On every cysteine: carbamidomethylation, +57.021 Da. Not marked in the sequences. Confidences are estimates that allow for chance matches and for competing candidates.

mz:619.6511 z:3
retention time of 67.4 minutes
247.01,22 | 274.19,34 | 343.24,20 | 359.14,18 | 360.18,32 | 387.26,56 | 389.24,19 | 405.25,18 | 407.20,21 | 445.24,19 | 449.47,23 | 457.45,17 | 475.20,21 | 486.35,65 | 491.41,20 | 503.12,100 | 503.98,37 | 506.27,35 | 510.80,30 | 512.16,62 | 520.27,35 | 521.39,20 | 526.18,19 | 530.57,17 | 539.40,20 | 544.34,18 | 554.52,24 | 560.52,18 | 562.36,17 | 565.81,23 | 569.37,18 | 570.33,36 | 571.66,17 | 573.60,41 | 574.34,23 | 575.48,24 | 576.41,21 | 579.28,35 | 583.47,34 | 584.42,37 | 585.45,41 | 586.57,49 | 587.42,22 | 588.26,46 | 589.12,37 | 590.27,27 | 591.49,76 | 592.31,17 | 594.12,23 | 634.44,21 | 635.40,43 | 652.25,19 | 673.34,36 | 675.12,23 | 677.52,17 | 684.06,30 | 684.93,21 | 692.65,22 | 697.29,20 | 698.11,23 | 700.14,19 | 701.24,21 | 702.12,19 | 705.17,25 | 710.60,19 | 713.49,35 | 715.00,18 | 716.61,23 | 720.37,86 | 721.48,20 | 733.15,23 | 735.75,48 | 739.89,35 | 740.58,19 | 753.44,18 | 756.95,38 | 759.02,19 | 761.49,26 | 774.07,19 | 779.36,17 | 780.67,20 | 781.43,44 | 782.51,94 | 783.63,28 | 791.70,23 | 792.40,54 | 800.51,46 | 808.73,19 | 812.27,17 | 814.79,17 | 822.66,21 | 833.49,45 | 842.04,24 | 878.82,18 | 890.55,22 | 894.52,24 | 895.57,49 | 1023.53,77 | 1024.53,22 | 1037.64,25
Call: GSISSGVSYEEFQVLVR, probability 0.99
Modifications: none | Error: -0.1 ppm | Explained intensity: 18% | Neutral mass: 1855.931 Da | Order not shown by the fragments: G1-I3, G6-V7, S8-E10, F12-Q13
Matched peaks:
* 274.19 = y2
* 387.26 = y3
* 486.35 = y4
* 588.26 = b7
* 635.40 = y10^2
* 713.49 = y12^2
* 735.75 = b14^2
* 756.95 = y13^2
* 761.49 = y6
* 792.40 = b15^2
* 800.51 = y14^2
* 842.04 = b16^2
* 890.55 = y7

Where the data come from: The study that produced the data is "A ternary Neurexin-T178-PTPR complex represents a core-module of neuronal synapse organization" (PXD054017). Species listed for the study: Mus musculus and Rattus norvegicus. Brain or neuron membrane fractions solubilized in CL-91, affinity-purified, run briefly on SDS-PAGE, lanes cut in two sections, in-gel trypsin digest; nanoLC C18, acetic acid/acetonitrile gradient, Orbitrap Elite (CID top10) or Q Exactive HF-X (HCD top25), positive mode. The sample: material: brain membrane fraction; treatment: affinity purification with anti-NXPH3; method: Orbitrap Elite, CID top10. Protein cleavage by trypsin. The data were collected using CID fragmentation. Expect fragment mass errors of up to 0.5 m/z.